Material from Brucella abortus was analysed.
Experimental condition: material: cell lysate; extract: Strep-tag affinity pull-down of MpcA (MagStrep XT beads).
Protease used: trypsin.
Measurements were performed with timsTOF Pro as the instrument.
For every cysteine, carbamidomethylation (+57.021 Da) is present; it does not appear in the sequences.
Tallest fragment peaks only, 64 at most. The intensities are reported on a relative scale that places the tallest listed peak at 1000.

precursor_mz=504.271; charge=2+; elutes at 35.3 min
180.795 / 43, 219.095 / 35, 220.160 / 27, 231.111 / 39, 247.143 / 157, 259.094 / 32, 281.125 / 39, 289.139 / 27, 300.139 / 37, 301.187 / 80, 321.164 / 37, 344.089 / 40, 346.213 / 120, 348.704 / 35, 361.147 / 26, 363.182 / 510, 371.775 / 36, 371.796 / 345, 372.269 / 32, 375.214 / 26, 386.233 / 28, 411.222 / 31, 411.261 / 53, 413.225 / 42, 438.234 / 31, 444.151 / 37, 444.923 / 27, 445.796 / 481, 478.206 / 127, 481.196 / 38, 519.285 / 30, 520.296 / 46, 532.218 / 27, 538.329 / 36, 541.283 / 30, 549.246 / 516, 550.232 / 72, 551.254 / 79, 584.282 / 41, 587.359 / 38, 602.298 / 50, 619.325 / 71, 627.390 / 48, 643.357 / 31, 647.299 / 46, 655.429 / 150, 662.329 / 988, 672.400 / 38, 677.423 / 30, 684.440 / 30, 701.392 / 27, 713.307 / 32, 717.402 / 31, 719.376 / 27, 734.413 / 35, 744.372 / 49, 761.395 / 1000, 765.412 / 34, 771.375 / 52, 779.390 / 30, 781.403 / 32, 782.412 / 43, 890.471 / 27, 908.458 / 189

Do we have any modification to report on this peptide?
No modifications to list.

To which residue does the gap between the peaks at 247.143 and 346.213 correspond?
For a gap of 99.070, the match is valine (V), with residue mass 99.068.

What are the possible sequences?
VFVLADGMR
ID confidence: near certain

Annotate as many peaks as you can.
m/z 761.395: y7
m/z 662.329: y6
m/z 549.246: y5
m/z 363.182: y3
m/z 908.458: y8
m/z 247.143: b2
m/z 478.206: y4
m/z 346.213: b3
m/z 744.372: y7-NH3
m/z 532.218: y5-NH3